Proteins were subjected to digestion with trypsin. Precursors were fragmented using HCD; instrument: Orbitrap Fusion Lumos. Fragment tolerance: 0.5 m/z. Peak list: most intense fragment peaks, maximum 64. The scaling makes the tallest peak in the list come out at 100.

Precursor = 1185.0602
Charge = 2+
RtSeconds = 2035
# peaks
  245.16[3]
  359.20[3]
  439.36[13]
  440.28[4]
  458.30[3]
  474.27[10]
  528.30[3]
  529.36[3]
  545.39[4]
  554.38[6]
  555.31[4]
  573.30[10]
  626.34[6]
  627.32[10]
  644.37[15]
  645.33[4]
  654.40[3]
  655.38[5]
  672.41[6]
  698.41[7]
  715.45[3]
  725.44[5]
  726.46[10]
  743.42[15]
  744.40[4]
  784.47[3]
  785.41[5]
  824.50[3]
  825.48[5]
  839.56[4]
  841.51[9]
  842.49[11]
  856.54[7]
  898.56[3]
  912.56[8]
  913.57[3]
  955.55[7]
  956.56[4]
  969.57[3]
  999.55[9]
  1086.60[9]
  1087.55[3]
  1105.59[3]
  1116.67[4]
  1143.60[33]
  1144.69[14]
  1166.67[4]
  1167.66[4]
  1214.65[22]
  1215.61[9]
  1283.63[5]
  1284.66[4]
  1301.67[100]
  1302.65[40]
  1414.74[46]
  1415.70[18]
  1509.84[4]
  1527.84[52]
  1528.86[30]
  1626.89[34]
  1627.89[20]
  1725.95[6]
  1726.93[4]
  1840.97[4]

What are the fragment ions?
y3 = 439.36; y4 = 554.38; y6 = 784.47; y7 = 841.51; y8 = 912.56; y9 = 999.55; y10 = 1086.60; y11 = 1143.60; y12 = 1214.65; y13 = 1301.67; y14 = 1414.74; y15 = 1527.84; y16 = 1626.89; y17 = 1725.95; y18 = 1840.97; b5 = 529.36; b6 = 644.37; b7 = 743.42; b8 = 842.49; b9 = 955.55; y15-H2O = 1509.84; b6-H2O = 626.34; b6-NH3 = 627.32; b7-H2O = 725.44; b7-NH3 = 726.46; b8-NH3 = 825.48; a7 = 715.45; y3 isotope = 440.28; b6 isotope = 645.33; b7 isotope = 744.40; y8 isotope = 913.57; b9 isotope = 956.56; y10 isotope = 1087.55; y11 isotope = 1144.69; y12 isotope = 1215.61; y13 isotope = 1302.65; y14 isotope = 1415.70; y16 isotope = 1627.89; y17 isotope = 1726.93

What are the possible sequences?
AVDENDVVLISAGSSAGTEDYTR
Assignment confidence: firm, 99%
Other contenders: none close

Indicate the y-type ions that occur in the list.
y3, y4, y6, y7, y8, y9, y10, y11, y12, y13, y14, y15, y16, y17 and y18.

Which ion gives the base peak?
m/z 1301.67 is identified as y13, representing the last 13 residues (SAGSSAGTEDYTR), charge 1+.

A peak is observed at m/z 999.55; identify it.
The ion observed at m/z 999.55 is y9. It represents the last 9 residues (SAGTEDYTR), charge 1+.

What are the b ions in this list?
b5, b6, b7, b8 and b9.